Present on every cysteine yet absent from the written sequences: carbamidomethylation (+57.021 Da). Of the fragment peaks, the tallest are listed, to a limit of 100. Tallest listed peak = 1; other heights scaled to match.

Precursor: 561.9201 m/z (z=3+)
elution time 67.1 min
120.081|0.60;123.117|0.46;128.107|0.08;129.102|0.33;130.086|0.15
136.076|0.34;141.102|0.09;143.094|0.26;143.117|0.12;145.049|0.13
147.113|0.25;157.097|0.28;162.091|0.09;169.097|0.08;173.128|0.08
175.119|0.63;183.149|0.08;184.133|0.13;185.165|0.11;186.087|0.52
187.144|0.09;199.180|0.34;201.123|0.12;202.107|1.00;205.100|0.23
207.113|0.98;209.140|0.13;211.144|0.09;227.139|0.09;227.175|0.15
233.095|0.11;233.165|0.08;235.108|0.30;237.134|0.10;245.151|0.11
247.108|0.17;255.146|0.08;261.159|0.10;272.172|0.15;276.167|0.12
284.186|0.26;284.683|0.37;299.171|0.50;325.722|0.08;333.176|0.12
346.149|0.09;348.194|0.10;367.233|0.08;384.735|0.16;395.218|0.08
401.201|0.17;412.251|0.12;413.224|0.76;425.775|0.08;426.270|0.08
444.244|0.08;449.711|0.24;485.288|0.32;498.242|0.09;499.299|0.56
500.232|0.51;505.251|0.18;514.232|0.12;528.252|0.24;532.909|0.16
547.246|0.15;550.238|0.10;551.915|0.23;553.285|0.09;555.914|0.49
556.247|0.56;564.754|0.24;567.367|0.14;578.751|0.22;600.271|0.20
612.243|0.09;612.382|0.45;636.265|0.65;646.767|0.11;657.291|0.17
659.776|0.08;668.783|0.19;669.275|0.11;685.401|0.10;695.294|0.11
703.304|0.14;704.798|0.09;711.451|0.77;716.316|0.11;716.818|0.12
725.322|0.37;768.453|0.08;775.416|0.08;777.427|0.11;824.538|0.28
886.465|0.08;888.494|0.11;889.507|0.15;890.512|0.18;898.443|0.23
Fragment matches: y3++ = 207.113, y3 = 413.224, y1 = 175.119, Imm-F = 120.081, parent-NH3+++ = 556.247, parent-H2O+++ = 555.914, y11++ = 725.322, b2 = 235.108, y4 = 528.252, y10++ = 668.783, y5 = 657.291, y12+++ = 532.909, y2 = 276.167, y11-NH3++ = 716.818, y11-H2O++ = 716.316, b3 = 348.194, y9++ = 612.243, b11++ = 704.798, y3-H2O = 395.218, y10-H2O++ = 659.776
Call: SFLIWVNEEDHTR with a calcium ion in place of two protons (+37.947 Da) (unlocalised) 90%
Protein: Creatine kinase U-type, mitochondrial (Ckmt1, P30275)
Position in protein: 258-270
Species: Mus musculus
Precursor neutral mass: 1682.738 Da

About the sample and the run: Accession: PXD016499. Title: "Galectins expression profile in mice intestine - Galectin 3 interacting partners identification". Sample from Mus musculus. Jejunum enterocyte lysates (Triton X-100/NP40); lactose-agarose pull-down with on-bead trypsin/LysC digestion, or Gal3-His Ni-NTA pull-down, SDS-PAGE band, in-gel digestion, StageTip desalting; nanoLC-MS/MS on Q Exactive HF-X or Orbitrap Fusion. Digestion was done with trypsin. Dissociation method: HCD.